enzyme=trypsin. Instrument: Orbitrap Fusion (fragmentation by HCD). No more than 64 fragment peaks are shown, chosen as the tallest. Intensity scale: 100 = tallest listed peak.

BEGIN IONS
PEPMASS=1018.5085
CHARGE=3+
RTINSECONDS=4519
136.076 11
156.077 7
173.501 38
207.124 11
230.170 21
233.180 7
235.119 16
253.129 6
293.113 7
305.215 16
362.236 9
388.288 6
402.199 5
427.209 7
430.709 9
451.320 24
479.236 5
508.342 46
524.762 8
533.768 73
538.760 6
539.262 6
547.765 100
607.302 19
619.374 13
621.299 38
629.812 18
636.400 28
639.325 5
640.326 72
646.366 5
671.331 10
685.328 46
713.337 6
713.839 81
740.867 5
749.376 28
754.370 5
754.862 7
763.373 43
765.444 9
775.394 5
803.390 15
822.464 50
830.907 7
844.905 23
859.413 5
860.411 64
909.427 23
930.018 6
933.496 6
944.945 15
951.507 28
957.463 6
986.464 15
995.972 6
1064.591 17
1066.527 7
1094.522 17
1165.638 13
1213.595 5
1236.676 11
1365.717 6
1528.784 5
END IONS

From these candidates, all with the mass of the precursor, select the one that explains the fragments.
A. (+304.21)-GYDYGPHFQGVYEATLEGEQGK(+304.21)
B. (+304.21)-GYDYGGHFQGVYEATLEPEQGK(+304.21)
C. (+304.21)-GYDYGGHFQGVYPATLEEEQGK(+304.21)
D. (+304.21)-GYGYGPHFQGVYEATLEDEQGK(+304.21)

Best fit: A

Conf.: confident, 99%
Peak labels: immonium Y (136.076), internal PH-CO (207.124), internal PH (235.119), internal YE (293.113), tag ion (305.215), b1 (362.236), y1 (451.320), y2 (508.342), b7-H2O^2+ (538.760), b7-H2O^2+ M+1 (539.262), b7^2+ (547.765), y3-NH3 (619.374), b8^2+ (621.299), y3 (636.400), b3 (640.326), b9^2+ (685.328), b10^2+ (713.839), b11-H2O^2+ (754.370), b11-NH3^2+ (754.862), b11^2+ (763.373), y4 (765.444), a4 (775.394), b4 (803.390), y5 (822.464), b12^2+ (844.905), b5 (860.411), b13^2+ (909.427), y6-H2O (933.496), b14^2+ (944.945), y6 (951.507), b6 (957.463), b15-H2O^2+ (986.464), y7 (1064.591), a7 (1066.527), b7 (1094.522), y8 (1165.638), y9 (1236.676), y10 (1365.717), y11 (1528.784)